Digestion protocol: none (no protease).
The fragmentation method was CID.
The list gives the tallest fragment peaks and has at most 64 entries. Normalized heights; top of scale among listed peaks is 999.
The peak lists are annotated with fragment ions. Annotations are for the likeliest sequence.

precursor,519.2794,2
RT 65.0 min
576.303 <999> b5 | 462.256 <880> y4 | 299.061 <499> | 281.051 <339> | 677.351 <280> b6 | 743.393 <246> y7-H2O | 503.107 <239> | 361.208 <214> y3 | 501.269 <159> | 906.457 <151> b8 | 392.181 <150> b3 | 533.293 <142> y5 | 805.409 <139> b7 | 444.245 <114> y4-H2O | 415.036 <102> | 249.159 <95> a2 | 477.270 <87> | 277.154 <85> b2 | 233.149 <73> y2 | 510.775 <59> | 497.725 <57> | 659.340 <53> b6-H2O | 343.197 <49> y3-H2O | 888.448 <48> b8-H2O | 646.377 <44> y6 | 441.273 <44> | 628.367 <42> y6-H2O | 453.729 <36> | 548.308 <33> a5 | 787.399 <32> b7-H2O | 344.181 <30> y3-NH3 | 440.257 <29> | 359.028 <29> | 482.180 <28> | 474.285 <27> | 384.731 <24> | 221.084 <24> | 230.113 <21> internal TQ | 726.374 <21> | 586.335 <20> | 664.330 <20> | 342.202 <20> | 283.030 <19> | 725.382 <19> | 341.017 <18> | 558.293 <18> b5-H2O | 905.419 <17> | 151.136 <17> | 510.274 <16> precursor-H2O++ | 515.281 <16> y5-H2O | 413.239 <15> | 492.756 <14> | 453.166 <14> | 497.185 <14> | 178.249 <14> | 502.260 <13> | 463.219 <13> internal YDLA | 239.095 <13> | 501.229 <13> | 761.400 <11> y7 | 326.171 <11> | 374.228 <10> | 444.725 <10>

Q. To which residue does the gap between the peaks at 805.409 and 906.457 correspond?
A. Gap 101.048: threonine (T), residue mass 101.048.

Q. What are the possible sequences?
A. IYDLATQTL, 0.99

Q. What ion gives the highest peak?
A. m/z 576.303 is labelled b5, which refers to the first 5 residues (IYDLA), charge 1+.

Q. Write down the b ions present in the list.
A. b2, b3, b5, b6, b7 and b8.